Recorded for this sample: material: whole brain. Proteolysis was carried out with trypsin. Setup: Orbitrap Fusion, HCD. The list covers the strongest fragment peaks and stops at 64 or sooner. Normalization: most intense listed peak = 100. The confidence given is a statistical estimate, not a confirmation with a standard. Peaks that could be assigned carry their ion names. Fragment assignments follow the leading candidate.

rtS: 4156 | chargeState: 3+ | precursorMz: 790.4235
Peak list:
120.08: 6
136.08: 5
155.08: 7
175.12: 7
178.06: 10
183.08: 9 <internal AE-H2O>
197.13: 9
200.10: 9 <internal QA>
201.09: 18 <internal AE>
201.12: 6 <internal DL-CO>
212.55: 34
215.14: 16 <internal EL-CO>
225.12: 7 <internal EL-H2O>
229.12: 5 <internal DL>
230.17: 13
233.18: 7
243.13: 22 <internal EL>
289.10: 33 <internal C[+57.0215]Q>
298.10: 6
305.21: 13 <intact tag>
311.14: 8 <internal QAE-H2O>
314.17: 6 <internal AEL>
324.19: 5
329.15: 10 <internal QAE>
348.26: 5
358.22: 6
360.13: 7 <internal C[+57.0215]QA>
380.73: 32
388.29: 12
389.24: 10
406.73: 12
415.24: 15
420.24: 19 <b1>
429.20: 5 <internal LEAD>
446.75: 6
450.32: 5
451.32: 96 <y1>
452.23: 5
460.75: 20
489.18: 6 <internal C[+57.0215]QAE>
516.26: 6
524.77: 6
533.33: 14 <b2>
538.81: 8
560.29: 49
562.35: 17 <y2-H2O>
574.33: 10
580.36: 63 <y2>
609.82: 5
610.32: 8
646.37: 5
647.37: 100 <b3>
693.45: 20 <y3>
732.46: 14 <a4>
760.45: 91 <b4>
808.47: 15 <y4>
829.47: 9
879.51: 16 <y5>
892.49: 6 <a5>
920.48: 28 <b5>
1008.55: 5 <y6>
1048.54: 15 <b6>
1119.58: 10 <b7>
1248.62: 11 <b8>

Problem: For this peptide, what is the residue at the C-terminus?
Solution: K, that is, lysine.

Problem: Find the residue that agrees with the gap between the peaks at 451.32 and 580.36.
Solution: The interval measures 129.04 and matches glutamate (E), residue mass 129.04.

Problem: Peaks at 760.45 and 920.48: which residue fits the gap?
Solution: Gap of 160.03 observed, consistent with residue mass 160.03 for cysteine (C) with carbamidomethylation.

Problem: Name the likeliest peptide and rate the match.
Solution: [+304.2071]-DLNLC[+57.0215]QAELEADLEK[+304.2071] (prob. 0.99)

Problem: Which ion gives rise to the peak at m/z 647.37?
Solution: m/z 647.37 is b3: the first 3 residues (DLN), charge 1+.

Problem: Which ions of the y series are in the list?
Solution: y1, y2, y3, y4, y5 and y6.